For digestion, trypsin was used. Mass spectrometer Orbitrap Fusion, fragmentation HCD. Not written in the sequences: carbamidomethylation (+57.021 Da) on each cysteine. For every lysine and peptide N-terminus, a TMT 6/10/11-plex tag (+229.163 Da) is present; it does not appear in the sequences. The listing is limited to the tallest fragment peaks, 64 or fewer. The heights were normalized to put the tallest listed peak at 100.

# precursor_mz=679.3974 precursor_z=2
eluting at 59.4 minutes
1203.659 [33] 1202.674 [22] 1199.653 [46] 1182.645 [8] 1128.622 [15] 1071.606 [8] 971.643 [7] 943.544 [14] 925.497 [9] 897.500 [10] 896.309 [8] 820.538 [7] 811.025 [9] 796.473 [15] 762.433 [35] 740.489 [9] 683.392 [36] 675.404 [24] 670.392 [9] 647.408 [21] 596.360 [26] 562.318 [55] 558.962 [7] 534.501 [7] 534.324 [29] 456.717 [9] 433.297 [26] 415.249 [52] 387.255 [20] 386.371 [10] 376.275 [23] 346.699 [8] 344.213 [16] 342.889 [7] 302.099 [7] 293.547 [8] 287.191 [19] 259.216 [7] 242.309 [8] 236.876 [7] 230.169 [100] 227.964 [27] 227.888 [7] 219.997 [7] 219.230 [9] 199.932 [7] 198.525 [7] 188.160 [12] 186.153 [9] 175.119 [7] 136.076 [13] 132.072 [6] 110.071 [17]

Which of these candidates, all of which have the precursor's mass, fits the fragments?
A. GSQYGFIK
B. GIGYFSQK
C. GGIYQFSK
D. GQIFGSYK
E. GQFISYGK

Selected: E, GQFISYGK. The matched b and y ions number 3 for A, 3 for B, 4 for C, 7 for D and 13 for E.

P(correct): 0.99
Annotated peaks: 230.17: cleaved tag; 562.32: b3; 415.25: b2; 683.39: y4; 762.43: b5; 534.32: a3; 433.30: y2; 596.36: y3; 675.40: b4; 376.28: y1; 647.41: a4; 387.26: a2; 287.19: b1; 796.47: y5; 943.54: y6; 136.08: immonium Y; 897.50: a6; 925.50: b6; 670.39: precursor-18^2; 1071.61: y7